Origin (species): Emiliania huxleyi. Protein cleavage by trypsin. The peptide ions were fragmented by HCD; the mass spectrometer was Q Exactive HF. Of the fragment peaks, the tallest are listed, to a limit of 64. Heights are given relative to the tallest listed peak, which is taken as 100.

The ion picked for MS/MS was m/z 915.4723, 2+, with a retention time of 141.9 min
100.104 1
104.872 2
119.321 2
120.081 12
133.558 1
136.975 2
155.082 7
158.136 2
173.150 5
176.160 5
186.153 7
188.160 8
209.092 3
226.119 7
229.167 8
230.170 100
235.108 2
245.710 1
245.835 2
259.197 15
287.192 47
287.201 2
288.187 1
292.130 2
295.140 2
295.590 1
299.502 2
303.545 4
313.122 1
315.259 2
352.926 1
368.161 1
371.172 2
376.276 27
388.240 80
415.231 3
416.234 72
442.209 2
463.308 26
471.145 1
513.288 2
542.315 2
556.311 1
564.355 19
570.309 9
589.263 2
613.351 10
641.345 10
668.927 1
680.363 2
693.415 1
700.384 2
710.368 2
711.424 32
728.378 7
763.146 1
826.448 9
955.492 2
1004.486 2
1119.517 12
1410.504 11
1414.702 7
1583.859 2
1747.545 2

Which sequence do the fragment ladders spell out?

With m/z 915.4723 and charge 2+, the precursor has a neutral mass of 1828.930 Da.

y series, reading in from the C-terminus, initial value water plus a proton (19.018):
y1 376.276: +357.258 = K(+229.16)
y2 463.308: +87.032 = S
y3 564.355: +101.047 = T
y4 711.424: +147.069 = F
y5 826.448: +115.024 = D
y6 955.492: +129.044 = E
y(n) 1414.702: +459.210 = a stretch of undetermined residues
MH+ exceeds the last y ion by 415.24, corresponding to possibly W, or A + D, or E + G, after taking off the terminal +229.16

b series, N-terminal residue first, counted from a proton (1.007):
b1 287.192: +286.185 = G with the terminal +229.16
b2 416.234: +129.042 = E
b3 513.288: +97.054 = P
b4 570.309: +57.021 = G
b5 641.345: +71.036 = A
b6 728.378: +87.033 = S
b8 1004.486: +276.108 = possibly E + F
b9 1119.517: +115.031 = D

Joining the ladders at b 728.378 and y 955.492: 147.07 = F

Record: peptide [TMT6plex]-GEPGASFEDFTSK[TMT6plex], matched; mass 1828.925 Da, calculated.

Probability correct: 99%
Labelled peaks:
- y1 +K[TMT6plex], 376.28
- y2 +S, 463.31
- y3 +T, 564.36
- y4 +F, 711.42
- y5 +D, 826.45
- y6 +E, 955.49
- y11, 1414.70
- b1 +[TMT6plex]-G, 287.19
- b2 +E, 416.23
- b3 +P, 513.29
- b4 +G, 570.31
- b5 +A, 641.35
- b6 +S, 728.38
- b8 +FE, 1004.49
- b9 +D, 1119.52
- y4-H2O, 693.42
- b6-H2O, 710.37
- a1, 259.20
- a2, 388.24
- a4, 542.32
- a5, 613.35
- a6, 700.38
- internal PG, 155.08
- internal PGA, 226.12
- internal SF, 235.11
- internal PGASFE, 589.26
- immonium F, 120.08
- cleaved tag, 230.17